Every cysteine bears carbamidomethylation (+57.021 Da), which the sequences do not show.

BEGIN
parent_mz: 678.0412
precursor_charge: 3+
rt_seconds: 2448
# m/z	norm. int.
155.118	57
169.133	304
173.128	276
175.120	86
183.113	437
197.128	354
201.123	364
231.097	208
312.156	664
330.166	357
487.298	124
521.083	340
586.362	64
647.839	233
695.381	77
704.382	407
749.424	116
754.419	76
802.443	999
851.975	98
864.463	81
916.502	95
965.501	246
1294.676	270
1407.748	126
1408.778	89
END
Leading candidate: VTEVPVLGSGKTDYVAIQR (99%)
Mods: none
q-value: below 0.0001
Protein match: Acyl-acyl carrier protein synthetase (CCNA_01807, A0A0H3C7G6)
Species: Caulobacter vibrioides
Fragment ions: 802.44 y15^2 | 312.16 b3-H2O | 183.11 b2-H2O | 704.38 y13^2 | 201.12 b2 | 330.17 b3 | 197.13 int VP | 169.13 int VP-CO | 173.13 a2 | 1294.68 y12 | 965.50 y8 | 647.84 y12^2 | 231.10 int TE | 1407.75 y13 | 487.30 y4 | 749.42 y6 | 851.98 y16^2 | 916.50 y17^2 | 175.12 y1 | 864.46 y7 | 695.38 y13-H2O^2 | 586.36 y5

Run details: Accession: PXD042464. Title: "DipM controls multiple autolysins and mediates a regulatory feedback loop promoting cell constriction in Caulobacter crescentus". Organism(s): Caulobacter vibrioides. Conditions of this sample: strain: NA1000 derivative; material: cells; extract: anti-FLAG co-immunoprecipitation after formaldehyde crosslinking. Digested with trypsin. Note that the data were acquired on Q Exactive Plus with HCD fragmentation.